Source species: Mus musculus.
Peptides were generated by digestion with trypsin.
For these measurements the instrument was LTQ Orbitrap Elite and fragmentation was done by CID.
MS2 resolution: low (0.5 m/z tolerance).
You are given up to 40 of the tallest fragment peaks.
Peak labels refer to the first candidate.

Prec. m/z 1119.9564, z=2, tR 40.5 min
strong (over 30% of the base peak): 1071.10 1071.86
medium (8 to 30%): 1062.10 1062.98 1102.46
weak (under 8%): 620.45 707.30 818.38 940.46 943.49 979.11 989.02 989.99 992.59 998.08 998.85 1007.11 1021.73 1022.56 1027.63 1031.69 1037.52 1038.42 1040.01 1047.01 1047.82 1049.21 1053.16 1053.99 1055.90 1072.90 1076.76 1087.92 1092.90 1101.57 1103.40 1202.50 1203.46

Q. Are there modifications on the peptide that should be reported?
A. Yep: phosphorylation on S6.

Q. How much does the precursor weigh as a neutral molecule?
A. It comes to 2237.898 Da, via (m/z − 1.00728) × 2.

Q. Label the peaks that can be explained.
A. 1071.10: p-98^2, 1101.57: y9, 998.08: b18-98^2, 1047.01: b18^2, 1022.56: y18-98^2

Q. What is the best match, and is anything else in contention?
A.
1) PSALNS[+79.9663]EEETHEQSTEQDK (0.90)

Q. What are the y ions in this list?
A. y9.

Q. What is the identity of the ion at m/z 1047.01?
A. Peak at m/z 1047.01, assigned b18^2: the first 18 residues (PSALNSEEETHEQSTEQD), charge 2+.